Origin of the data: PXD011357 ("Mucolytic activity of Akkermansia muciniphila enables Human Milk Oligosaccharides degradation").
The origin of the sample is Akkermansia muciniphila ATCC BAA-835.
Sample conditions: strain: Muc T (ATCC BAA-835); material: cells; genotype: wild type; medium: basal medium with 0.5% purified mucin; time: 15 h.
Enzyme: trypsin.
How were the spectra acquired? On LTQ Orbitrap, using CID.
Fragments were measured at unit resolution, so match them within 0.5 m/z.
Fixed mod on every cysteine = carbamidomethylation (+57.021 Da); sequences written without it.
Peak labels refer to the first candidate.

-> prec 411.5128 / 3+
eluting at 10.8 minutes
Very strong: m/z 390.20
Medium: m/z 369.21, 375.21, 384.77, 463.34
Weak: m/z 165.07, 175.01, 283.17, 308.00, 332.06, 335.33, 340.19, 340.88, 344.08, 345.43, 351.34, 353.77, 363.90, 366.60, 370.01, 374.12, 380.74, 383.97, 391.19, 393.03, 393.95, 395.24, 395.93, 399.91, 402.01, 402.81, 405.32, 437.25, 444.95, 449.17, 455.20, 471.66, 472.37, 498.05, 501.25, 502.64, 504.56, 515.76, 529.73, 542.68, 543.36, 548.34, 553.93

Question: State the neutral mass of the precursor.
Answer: 1231.517 Da, i.e. (m/z − 1.00728) × 3.

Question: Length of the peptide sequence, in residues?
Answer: Residue count: 9.

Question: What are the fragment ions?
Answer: 283.17 [y4(2+)] | 340.19 [y5(2+)] | 543.36 [y8(2+)] | 308.00 [b2] | 472.37 [b7(2+)] | 529.73 [b8(2+)] | 463.34 [y7(2+) or b7-18(2+)]

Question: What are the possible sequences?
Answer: M[+15.9949]CFVNKM[+15.9949]DR
Match confidence: 99%